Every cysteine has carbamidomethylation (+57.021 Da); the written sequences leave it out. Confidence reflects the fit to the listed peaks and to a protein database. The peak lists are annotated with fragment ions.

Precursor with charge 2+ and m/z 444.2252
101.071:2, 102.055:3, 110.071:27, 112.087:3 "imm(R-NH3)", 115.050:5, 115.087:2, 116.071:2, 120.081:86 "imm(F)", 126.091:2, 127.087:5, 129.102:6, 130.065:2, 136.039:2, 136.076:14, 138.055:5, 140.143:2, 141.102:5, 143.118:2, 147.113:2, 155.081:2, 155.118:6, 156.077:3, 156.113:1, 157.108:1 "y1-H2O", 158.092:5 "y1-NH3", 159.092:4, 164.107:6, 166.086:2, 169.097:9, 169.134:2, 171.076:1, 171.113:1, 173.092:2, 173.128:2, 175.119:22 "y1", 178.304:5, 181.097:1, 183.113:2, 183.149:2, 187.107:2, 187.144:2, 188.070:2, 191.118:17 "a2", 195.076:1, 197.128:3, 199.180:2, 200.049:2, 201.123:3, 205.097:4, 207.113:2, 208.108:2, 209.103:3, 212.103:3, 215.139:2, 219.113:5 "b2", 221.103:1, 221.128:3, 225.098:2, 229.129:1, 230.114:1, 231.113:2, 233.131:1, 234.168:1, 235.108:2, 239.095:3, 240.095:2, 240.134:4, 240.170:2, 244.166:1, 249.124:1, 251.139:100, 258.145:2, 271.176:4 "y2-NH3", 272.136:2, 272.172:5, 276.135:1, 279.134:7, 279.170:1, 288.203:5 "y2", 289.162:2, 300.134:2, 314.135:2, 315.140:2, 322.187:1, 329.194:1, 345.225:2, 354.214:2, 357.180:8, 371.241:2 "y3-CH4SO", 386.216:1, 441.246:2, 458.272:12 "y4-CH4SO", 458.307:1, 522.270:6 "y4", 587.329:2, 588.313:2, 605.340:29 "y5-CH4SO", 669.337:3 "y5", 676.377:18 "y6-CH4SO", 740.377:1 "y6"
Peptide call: FAFSM[+15.9949]IR
Conf.: very high
Elemental formula: C41H62N10O10S
Theoretical neutral mass: 886.4371 Da
Matched intensity: 39%
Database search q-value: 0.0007
Organism: Scylla paramamosain

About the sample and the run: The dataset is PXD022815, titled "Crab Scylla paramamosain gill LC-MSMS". The sample was sourced from Scylla paramamosain. Peptides were generated by digestion with trypsin. Run on Orbitrap Fusion Lumos, fragmented with HCD.